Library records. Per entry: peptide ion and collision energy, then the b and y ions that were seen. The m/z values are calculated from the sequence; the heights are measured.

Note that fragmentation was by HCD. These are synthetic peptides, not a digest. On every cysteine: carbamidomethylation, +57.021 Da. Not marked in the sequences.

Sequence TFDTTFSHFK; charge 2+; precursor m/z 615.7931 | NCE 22
- 147.1128;8 "y1+"
- 249.1234;33 "b2+"
- 294.1812;7 "y2+"
- 364.1503;19 "b3+"
- 431.2401;5 "y3+"
- 465.1980;6 "b4+"
- 491.7351;20 "y8++"
- 518.2722;9 "y4+"
- 565.2693;21 "y9++"
- 665.3406;14 "y5+"
- 766.3882;17 "y6+"
- 867.4359;23 "y7+"
- 937.4050;6 "b8+"
- 982.4629;100 "y8+"
- 1084.4734;5 "b9+"
- 1129.5312;4 "y9+"

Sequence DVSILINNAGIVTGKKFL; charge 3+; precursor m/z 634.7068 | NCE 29
- 132.1019;10 "y1+"
- 215.1026;54 "b2+"
- 279.1703;8 "y2+"
- 302.1347;26 "b3+"
- 396.7525;2 "y7++"
- 407.2653;7 "y3+"
- 415.2187;11 "b4+"
- 481.8053;1 "y9++"
- 517.3239;2 "y10++"
- 528.3028;8 "b5+"
- 574.3453;6 "y11++"
- 592.3817;6 "y5+"
- 631.3668;41 "y12++"
- 687.9088;69 "y13++"
- 693.4294;12 "y6+"
- 744.4509;100 "y14++"
- 792.4978;14 "y7+"
- 800.9929;17 "y15++"
- 844.5089;67 "y16++"
- 905.5818;2 "y8+"
- 962.6033;11 "y9+"
- 1033.6405;5 "y10+"
- 1147.6833;4 "y11+"
- 1261.7263;6 "y12+"
- 1374.8103;1 "y13+"

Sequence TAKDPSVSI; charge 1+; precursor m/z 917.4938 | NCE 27
- 301.1870;9 "b3+"
- 416.2140;56 "b4+"
- 502.2871;100 "y5+"
- 600.2988;13 "b6+"
- 617.3141;19 "y6+"
- 699.3672;78 "b7+"
- 745.4091;23 "y7+"
- 786.3992;26 "b8+"

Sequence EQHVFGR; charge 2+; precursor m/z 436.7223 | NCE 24
- 175.1190;5 "y1+"
- 232.1404;19 "y2+"
- 258.1085;10 "b2+"
- 308.1717;100 "y5++"
- 372.2010;6 "y6++"
- 379.2088;83 "y3+"
- 395.1674;20 "b3+"
- 478.2773;60 "y4+"
- 494.2358;6 "b4+"
- 615.3362;59 "y5+"
- 641.3042;1 "b5+"
- 698.3256;1 "b6+"
- 743.3947;1 "y6+"

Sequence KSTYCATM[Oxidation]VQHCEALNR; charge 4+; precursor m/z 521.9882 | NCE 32
- 175.1190;29 "y1+"
- 216.1343;5 "b2+"
- 289.1619;18 "y2+"
- 317.1819;6 "b3+"
- 320.6416;19 "b5++"
- 381.6818;6 "y6++"
- 402.2459;28 "y3+"
- 406.6840;10 "b7++"
- 450.2112;55 "y7++"
- 458.8799;13 "y11+++"
- 473.2831;50 "y4+"
- 480.2453;49 "b4+"
- 514.2405;15 "y8++"
- 563.7747;61 "y9++"
- 590.2570;5 "y14+++"
- 602.3256;40 "y5+"
- 637.2924;100 "y10++"
- 640.2759;27 "b5+"
- 687.8163;63 "y11++"
- 711.3130;33 "b6+"
- 723.3348;36 "y12++"
- 762.3563;78 "y6+"
- 899.4152;55 "y7+"
- 1027.4738;24 "y8+"
- 1126.5422;5 "y9+"

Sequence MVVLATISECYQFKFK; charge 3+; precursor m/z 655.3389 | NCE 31
- 147.1128;19 "y1+"
- 231.1162;100 "b2+"
- 294.1812;25 "y2+"
- 330.1846;27 "b3+"
- 422.2762;16 "y3+"
- 510.7522;3 "y7++"
- 569.3446;14 "y4+"
- 575.2735;3 "y8++"
- 618.7896;25 "y9++"
- 675.3315;16 "y10++"
- 697.4032;9 "y5+"
- 725.8554;29 "y11++"
- 761.3740;55 "y12++"
- 817.9160;32 "y13++"
- 860.4665;15 "y6+"
- 867.4502;36 "y14++"
- 916.9844;9 "y15++"
- 1020.4971;21 "y7+"
- 1149.5398;24 "y8+"
- 1236.5718;73 "y9+"
- 1349.6559;18 "y10+"
- 1450.7035;9 "y11+"

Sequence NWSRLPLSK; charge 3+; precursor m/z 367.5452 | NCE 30
- 147.1128;100 "y1+"
- 234.1448;30 "y2+"
- 347.2289;5 "y3+"
- 357.2371;11 "y6++"
- 400.7531;58 "y7++"
- 444.2816;11 "y4+"
- 493.7927;10 "y8++"

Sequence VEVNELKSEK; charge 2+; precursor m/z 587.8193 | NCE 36
- 147.1128;12 "y1+"
- 229.1183;100 "b2+"
- 276.1554;4 "y2+"
- 328.1867;5 "b3+"
- 363.1874;27 "y3+"
- 424.2296;9 "y7++"
- 442.2296;2 "b4+"
- 473.7638;16 "y8++"
- 491.2824;25 "y4+"
- 538.2852;8 "y9++"
- 571.2722;3 "b5+"
- 604.3665;23 "y5+"
- 684.3563;2 "b6+"
- 733.4091;19 "y6+"
- 847.4520;55 "y7+"
- 899.4833;1 "b8+"
- 946.5204;51 "y8+"
- 1028.5259;1 "b9+"
- 1075.5630;14 "y9+"

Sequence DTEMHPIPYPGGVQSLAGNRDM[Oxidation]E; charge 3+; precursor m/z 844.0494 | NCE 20
- 148.0604;10 "y1+"
- 217.0819;4 "b2+"
- 295.0958;6 "y2+"
- 410.1228;5 "y3+"
- 461.2084;13 "y8++"
- 461.2104;13 "b8++"
- 504.7244;6 "y9++"
- 566.2239;5 "y4+"
- 568.7537;20 "y10++"
- 614.2239;7 "b5+"
- 648.2899;18 "b12++"
- 675.3093;4 "y13++"
- 680.2668;8 "y5+"
- 697.8241;23 "b13++"
- 723.8357;53 "y14++"
- 737.2883;83 "y6+"
- 761.8534;29 "b14++"
- 805.3674;52 "y15++"
- 805.3694;52 "b15++"
- 808.3254;100 "y7+"
- 824.3607;31 "b7+"
- 853.8938;24 "y16++"
- 861.9114;37 "b16++"
- 897.4300;46 "b17++"
- 921.4095;33 "y8+"
- 921.4135;33 "b8+"
- 1008.4415;42 "y9+"
- 1061.0127;11 "b20++"
- 1084.4768;62 "b9+"
- 1118.5262;8 "b21++"
- 1136.5001;24 "y10+"
- 1192.0439;13 "b22++"
- 1238.5510;5 "b11+"
- 1295.5725;19 "b12+"
- 1394.6409;23 "b13+"
- 1522.6995;5 "b14+"
- 1609.7275;4 "y15+"
- 1609.7316;4 "b15+"

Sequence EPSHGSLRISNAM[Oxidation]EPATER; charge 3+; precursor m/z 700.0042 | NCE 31
- 175.1190;33 "y1+"
- 287.1532;16 "y5++"
- 314.1347;4 "b3+"
- 405.2092;4 "y3+"
- 432.7198;5 "b8++"
- 451.1936;10 "b4+"
- 460.7108;4 "y8++"
- 476.2463;5 "y4+"
- 532.7778;3 "b10++"
- 573.2991;100 "y5+"
- 589.7993;7 "b11++"
- 625.3178;12 "b12++"
- 695.8408;9 "y12++"
- 698.8355;8 "b13++"
- 702.3417;26 "y6+"
- 752.3828;10 "y13++"
- 763.3568;12 "b14++"
- 795.8989;8 "y14++"
- 811.8832;3 "b15++"
- 824.4096;78 "y15++"
- 892.9390;52 "y16++"
- 897.9256;7 "b17++"
- 920.4142;5 "y8+"

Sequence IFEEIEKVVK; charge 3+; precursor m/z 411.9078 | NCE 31
- 147.1128;61 "y1+"
- 173.1284;19 "y3++"
- 237.1759;4 "y4++"
- 246.1812;23 "y2+"
- 261.1598;19 "b2+"
- 345.2496;17 "y3+"
- 358.2393;9 "y6++"
- 422.7606;15 "y7++"
- 473.3446;23 "y4+"
- 487.2819;37 "y8++"
- 519.2449;8 "b4+"
- 560.8160;95 "y9++"
- 602.3872;46 "y5+"
- 715.4713;59 "y6+"
- 844.5139;100 "y7+"
- 973.5565;34 "y8+"

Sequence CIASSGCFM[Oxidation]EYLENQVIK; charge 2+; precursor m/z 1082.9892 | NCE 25
- 147.1128;22 "y1+"
- 260.1969;17 "y2+"
- 274.1220;100 "b2+"
- 345.1591;93 "b3+"
- 359.2653;15 "y3+"
- 432.1911;14 "b4+"
- 601.3668;41 "y5+"
- 730.4094;91 "y6+"
- 843.4935;90 "y7+"
- 910.9133;42 "y15++"
- 946.4319;46 "y16++"
- 1006.5568;43 "y8+"
- 1030.3790;16 "b9+"
- 1135.5994;34 "y9+"
- 1429.7031;50 "y11+"
- 1589.7339;35 "y12+"
- 1646.7552;36 "y13+"
- 1733.7874;22 "y14+"

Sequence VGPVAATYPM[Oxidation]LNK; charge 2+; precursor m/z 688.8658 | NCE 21
- 147.1128;4 "y1+"
- 157.0972;1 "b2+"
- 254.1499;11 "b3+"
- 261.1557;5 "y2+"
- 353.2183;22 "b4+"
- 374.2398;2 "y3+"
- 424.2554;43 "b5+"
- 495.2926;29 "b6+"
- 521.2752;1 "y4+"
- 562.2944;1 "y10++"
- 596.3402;11 "b7+"
- 610.8208;100 "y11++"
- 618.3279;39 "y5+"
- 639.3315;26 "y12++"
- 759.4036;12 "b8+"
- 781.3913;24 "y6+"
- 856.4564;1 "b9+"
- 882.4390;38 "y7+"
- 953.4761;54 "y8+"
- 1003.4918;1 "b10+"
- 1024.5132;40 "y9+"
- 1116.5758;2 "b11+"
- 1123.5817;4 "y10+"
- 1220.6344;1 "y11+"
- 1230.6188;2 "b12+"
- 1277.6559;1 "y12+"